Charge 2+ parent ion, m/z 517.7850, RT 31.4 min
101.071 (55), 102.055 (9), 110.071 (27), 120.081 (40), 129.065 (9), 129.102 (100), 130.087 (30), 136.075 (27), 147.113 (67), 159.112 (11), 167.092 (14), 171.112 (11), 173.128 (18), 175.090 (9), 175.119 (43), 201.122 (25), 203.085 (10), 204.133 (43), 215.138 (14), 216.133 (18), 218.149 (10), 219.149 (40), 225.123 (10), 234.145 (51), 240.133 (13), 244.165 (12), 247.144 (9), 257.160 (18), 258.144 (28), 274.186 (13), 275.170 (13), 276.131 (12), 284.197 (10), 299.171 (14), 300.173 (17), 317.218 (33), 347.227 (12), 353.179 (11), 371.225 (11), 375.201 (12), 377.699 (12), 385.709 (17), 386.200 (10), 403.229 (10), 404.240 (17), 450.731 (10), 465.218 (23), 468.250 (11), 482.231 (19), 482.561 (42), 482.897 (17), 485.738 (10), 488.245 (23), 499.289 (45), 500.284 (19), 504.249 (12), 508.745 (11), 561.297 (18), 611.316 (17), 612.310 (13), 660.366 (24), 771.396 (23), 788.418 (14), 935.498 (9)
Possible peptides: {"VFQVGNKDK": "98%"}
PTMs: none; Calculated monoisotopic mass: 1033.5556 Da; Share of listed intensity explained: 35%; Protein's organism: Mus musculus; Observed mass: 1033.555 Da
What each peak is: 101.071 Imm-Q; 120.081 Imm-F; 129.102 y1-H2O; 130.087 y1-NH3; 147.113 y1; 219.149 a2; 247.144 b2; 375.201 b3; 385.709 y7-H2O^2; 386.200 y7-NH3^2; 468.250 y8^2; 561.297 y5; 660.366 y6; 771.396 y7-NH3; 788.418 y7; 935.498 y8

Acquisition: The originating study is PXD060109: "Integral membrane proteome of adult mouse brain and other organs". Biological source: Mus musculus. Experimental condition: genotype: wild type; material: lung; extract: integral membrane fraction (carbonate-extracted); time: adult. Proteolysis was carried out with trypsin.